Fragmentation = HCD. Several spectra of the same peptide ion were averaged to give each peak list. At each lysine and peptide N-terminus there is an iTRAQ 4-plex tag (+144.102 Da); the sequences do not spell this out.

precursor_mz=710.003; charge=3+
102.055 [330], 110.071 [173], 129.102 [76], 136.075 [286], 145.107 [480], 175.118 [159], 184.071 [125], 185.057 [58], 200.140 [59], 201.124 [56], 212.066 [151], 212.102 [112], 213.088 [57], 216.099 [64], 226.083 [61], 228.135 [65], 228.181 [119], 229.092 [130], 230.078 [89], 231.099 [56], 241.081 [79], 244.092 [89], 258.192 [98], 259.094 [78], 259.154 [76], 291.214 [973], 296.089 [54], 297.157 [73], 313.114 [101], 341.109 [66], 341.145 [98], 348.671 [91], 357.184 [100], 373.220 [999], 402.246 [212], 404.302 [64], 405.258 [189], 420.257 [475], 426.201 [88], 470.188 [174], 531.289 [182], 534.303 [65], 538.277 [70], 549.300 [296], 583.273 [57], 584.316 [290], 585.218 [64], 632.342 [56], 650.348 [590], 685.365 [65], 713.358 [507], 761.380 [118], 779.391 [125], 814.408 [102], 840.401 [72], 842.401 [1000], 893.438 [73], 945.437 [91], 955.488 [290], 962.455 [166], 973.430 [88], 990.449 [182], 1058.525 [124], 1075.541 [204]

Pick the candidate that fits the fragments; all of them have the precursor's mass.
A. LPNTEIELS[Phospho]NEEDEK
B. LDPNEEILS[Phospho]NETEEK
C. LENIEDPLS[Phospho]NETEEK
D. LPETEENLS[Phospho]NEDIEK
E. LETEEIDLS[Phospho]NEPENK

B

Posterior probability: 99%
Peak assignments: 842.401 [b_6] | 373.220 [b_2] | 291.214 [y_1] | 650.348 [y_4] | 713.358 [b_5] | 145.107 [intact tag] | 420.257 [y_2] | 102.055 [immonium E] | 549.300 [y_3] | 584.316 [b_4] | 955.488 [b_7] | 402.246 [y_2-H2O] | 1075.541 [y_8-H3PO4] | 531.289 [y_3-H2O] | 470.188 [internal-PNEE] | 962.455 [y_7-H3PO4] | 779.391 [y_5] | 761.380 [y_5-H2O] | 212.102 [internal-PN] | 814.408 [a_6] | 341.145 [internal-PNE] | 258.192 [b_1] | 244.092 [internal-NE] | 241.081 [internal-EE-H2O] | 259.094 [internal-EE] | 893.438 [y_6] | 538.277 [y_8-H3PO4^2] | 685.365 [a_5] | 216.099 [internal-NE-CO] | 226.083 [internal-NE-H2O] | 213.088 [internal-DP] | 583.273 [internal-PNEEI] | 632.342 [y_4-H2O] | 231.099 [internal-ET]